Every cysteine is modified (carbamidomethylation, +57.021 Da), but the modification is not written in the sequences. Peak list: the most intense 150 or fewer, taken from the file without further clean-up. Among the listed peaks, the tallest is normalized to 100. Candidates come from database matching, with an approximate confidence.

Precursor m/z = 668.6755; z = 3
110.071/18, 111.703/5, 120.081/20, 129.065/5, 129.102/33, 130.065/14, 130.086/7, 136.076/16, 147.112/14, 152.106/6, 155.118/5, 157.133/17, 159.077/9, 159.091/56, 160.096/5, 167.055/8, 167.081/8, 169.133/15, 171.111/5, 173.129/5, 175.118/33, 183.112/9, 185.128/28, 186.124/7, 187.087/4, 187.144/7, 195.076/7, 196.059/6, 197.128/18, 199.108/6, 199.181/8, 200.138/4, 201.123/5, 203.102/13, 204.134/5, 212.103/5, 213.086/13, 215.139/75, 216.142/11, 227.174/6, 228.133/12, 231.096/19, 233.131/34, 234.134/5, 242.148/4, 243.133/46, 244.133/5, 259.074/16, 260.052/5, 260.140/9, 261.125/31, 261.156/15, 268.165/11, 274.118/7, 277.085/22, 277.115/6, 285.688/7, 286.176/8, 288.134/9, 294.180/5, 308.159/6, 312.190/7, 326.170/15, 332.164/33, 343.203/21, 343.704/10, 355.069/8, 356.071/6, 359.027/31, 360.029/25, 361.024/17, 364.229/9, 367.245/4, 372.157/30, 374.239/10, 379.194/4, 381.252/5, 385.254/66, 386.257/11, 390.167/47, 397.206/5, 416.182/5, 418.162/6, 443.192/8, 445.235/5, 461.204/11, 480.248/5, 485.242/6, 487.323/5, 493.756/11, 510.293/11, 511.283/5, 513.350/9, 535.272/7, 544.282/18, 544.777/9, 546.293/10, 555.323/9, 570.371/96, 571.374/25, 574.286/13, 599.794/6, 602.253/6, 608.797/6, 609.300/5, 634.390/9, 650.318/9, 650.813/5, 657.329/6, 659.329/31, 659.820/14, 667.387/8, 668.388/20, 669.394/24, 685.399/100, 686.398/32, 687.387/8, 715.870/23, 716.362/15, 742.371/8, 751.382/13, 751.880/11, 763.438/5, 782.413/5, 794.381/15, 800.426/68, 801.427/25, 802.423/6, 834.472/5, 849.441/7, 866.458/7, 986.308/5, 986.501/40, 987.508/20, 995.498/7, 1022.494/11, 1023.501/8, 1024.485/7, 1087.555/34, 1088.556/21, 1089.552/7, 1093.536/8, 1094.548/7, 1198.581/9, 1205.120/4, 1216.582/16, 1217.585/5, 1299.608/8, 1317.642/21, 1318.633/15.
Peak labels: 175.118 y1 +R | 385.254 y3 +PI | 513.350 y4 +K | 570.371 y5 +G | 285.688 y5²⁺ | 685.399 y6 +N[Deamidated] | 343.203 y6²⁺ | 800.426 y7 +D | 986.501 y8 +W | 493.756 y8²⁺ | 1087.555 y9 +T | 544.282 y9²⁺ | 1216.582 y10 +E | 608.797 y10²⁺ | 1317.642 y11 +T | 659.329 y11²⁺ | 715.870 y12²⁺ +L | 751.382 y13²⁺ +A | 243.133 b2 +LE | 390.167 b3 +M[Oxidation] | 574.286 b5 +LA | 687.387 b6 +L | 367.245 y3-H2O | 782.413 y7-H2O | 535.272 y9-H2O²⁺ | 1198.581 y10-H2O | 599.794 y10-H2O²⁺ | 1299.608 y11-H2O | 650.318 y11-H2O²⁺ | 742.371 y13-H2O²⁺ | 326.170 b3-CH4SO | 372.157 b3-H2O | 485.242 b4-H2O | 510.293 b5-CH4SO | 215.139 a2 | 546.293 a5 | 157.133 internal LA-CO | 185.128 internal LA | 186.124 internal GK | 203.102 internal TE-CO | 213.086 internal TE-H2O | 231.096 internal TE | 233.131 internal M[Oxidation]L-CO | 259.074 internal EM[Oxidation]-H2O | 260.140 internal TW-CO | 261.125 internal M[Oxidation]L | 268.165 internal ALT-H2O | 277.085 internal EM[Oxidation] | 286.176 internal ALT | 288.134 internal TW | 332.164 internal M[Oxidation]LA | 461.204 internal EM[Oxidation]LA | 159.091 Imm-W | 160.096 Imm-W isotope | 216.142 a2 isotope | 234.134 internal M[Oxidation]L-CO isotope | 343.704 y6²⁺ isotope | 386.257 y3 isotope | 571.374 y5 isotope | 609.300 y10²⁺ isotope | 686.398 y6 isotope | 751.880 y13²⁺ isotope | 801.427 y7 isotope | 987.508 y8 isotope | 1088.556 y9 isotope | 1089.552 y9 2nd isotope | 1217.585 y10 isotope
Proposed peptide: LEM[Oxidation]LALTETWDN[Deamidated]GKPIR
Est. probability: 0.99
Not ruled out: none
Mods: oxidation on M3 and deamidation on N12 | Calculated monoisotopic mass: 2003.0034 Da | Error: +0.6 ppm | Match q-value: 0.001 | Stretches of unproven order: L1-E2, P15-I16

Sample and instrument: Proteolysis: trypsin. Acquisition: HCD on Q Exactive.